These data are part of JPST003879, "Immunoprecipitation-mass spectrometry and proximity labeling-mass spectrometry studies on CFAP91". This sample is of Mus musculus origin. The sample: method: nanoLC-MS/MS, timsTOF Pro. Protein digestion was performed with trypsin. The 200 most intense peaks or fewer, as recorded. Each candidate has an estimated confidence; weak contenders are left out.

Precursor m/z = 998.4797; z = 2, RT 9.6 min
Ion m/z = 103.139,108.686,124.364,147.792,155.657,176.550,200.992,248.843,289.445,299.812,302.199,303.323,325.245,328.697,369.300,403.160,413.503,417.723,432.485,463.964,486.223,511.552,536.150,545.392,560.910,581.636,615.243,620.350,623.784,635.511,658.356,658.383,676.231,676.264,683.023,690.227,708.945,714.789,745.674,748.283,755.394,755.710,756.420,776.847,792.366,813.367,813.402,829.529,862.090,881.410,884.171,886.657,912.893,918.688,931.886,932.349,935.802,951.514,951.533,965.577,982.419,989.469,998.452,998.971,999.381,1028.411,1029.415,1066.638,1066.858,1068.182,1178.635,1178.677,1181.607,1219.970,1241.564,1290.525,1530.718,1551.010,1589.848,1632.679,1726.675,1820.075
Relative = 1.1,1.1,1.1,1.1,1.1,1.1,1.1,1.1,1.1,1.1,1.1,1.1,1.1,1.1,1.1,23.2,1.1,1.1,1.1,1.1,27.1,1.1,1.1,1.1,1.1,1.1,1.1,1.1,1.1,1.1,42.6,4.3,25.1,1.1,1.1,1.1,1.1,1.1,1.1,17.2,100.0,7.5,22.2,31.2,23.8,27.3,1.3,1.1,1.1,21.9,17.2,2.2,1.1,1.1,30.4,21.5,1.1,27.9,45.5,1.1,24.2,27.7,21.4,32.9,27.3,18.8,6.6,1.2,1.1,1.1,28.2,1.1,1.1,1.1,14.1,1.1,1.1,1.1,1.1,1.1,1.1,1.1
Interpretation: no peptide assigned
Observed mass: 1994.945 Da